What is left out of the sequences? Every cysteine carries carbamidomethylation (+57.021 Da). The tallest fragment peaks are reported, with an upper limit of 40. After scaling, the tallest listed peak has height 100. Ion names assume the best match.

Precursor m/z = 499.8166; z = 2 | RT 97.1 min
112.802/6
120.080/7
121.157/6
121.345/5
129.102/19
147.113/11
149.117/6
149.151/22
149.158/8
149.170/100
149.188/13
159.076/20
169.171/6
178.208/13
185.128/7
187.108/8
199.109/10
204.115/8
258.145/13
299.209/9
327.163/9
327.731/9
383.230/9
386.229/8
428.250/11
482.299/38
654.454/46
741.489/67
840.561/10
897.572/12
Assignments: 147.113 [y1], 654.454 [y6], 327.731 [y6++], 741.489 [y7], 840.561 [y8], 897.572 [y9], 159.076 [b2], 258.145 [b3], 129.102 [y1-H2O], 327.163 [b4-H2O]
Proposed peptides:
  TGVSPLALIK - very strong, 99%
Mods: none | Molecular formula: C46H83N11O13 | Monoisotopic mass: 997.6172 Da | Intensity explained: 42% | Backbone bonds with an ion: 5 of 9 | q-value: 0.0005 | Neutral mass: 997.619 Da | Residues whose order the peaks leave open: P5-I9

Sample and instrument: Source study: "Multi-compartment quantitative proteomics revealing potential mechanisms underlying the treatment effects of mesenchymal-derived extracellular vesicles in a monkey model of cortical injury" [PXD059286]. The biological source of the sample is Macaca mulatta. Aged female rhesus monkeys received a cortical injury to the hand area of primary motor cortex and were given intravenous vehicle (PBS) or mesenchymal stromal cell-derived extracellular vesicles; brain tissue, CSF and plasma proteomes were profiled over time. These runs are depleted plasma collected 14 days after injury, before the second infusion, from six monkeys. The sample: material: depleted plasma; health: cortical injury of primary motor cortex; time: 14 days after injury (before second infusion). Digestion was done with trypsin. Data were collected with HCD fragmentation on Orbitrap Fusion Lumos.